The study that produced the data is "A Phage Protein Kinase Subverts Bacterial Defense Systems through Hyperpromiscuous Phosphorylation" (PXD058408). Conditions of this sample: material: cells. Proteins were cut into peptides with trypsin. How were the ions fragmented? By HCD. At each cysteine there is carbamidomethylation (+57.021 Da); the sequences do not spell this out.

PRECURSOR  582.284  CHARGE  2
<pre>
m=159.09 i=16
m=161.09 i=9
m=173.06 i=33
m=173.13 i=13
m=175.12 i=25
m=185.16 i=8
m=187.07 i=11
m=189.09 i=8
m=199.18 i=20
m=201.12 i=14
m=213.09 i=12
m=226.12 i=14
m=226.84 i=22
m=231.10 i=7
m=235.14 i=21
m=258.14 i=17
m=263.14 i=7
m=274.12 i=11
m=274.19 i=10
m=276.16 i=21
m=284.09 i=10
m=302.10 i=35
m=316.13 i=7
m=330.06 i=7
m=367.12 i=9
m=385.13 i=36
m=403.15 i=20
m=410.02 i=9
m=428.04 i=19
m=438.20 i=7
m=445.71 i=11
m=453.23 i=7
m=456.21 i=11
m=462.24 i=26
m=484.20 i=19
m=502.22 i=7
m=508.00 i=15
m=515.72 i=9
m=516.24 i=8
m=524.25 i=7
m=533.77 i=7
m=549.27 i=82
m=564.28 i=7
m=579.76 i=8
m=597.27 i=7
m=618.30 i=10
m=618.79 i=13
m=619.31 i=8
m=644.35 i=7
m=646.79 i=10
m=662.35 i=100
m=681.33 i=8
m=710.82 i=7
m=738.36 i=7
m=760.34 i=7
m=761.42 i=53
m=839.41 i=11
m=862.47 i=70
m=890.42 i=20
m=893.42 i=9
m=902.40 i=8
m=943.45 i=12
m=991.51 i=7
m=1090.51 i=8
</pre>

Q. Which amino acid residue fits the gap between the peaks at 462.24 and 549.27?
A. The peaks are 87.03 apart, matching serine (S) with residue mass 87.03.

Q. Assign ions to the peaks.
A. 276.16 -> y(2) | 462.24 -> y(3) | 549.27 -> y(4) | 662.35 -> y(5) | 761.42 -> y(6) | 862.47 -> y(7) | 991.51 -> y(8) | 173.06 -> b(2) | 302.10 -> b(3) | 403.15 -> b(4) | 502.22 -> b(5) | 258.14 -> y(2)-H2O | 284.09 -> b(3)-H2O | 385.13 -> b(4)-H2O | 484.20 -> b(5)-H2O | 173.13 -> internal-TV-CO | 187.07 -> internal-GE | 201.12 -> internal-TV | 213.09 -> internal-ET-H2O | 231.10 -> internal-ET | 274.12 -> internal-SW | 316.13 -> internal-WE | 159.09 -> W immonium

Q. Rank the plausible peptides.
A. DGETVISWEK
Reliability: 99%